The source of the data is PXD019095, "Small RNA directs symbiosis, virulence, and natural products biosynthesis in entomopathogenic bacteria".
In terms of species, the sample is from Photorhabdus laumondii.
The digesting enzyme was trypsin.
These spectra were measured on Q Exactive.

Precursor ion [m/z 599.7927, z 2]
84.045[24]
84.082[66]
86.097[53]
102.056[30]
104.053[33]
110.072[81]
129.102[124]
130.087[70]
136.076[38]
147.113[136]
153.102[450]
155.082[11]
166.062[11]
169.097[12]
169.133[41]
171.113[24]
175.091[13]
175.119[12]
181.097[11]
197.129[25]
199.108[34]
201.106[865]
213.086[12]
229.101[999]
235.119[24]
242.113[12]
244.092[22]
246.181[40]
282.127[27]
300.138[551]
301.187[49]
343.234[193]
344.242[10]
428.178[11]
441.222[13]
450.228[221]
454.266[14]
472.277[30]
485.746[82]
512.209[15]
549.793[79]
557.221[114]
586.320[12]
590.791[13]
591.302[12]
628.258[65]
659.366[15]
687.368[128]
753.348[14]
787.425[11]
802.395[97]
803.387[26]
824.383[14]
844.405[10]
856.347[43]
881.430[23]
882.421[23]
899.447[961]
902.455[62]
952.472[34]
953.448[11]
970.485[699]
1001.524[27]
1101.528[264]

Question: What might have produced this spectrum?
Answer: PMAPDTNEPVK
P(correct): 0.99

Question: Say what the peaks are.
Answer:
84.045,imm(E-18)
84.082,imm(K-17)
102.056,imm(E)
104.053,imm(M)
129.102,y1-18
130.087,y1-17
147.113,y1
169.097,internal AP
169.133,internal PV-28
197.129,internal PV
201.106,a2
213.086,internal PD
229.101,b2
244.092,internal NE
246.181,y2
282.127,b3-18
300.138,b3
343.234,y3
344.242,y3 iso1
428.178,internal PDTN
441.222,y8-18(2+)
450.228,y8(2+)
454.266,y4-18
472.277,y4
485.746,y9(2+)
557.221,internal PDTNE
586.320,y5
590.791,prec-18(2+)
591.302,prec-18(2+) iso1
687.368,y6
802.395,y7
803.387,y7 iso1
856.347,b8
881.430,y8-18
882.421,y8-17
899.447,y8
952.472,y9-18
970.485,y9
1101.528,y10

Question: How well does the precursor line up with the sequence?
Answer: Since the calculated m/z is 599.7923, the error works out to +0.7 ppm.

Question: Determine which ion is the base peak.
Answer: The signal at m/z 229.101 corresponds to b2, namely the first 2 residues (PM), charge 1+.

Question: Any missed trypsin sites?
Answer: Zero missed sites.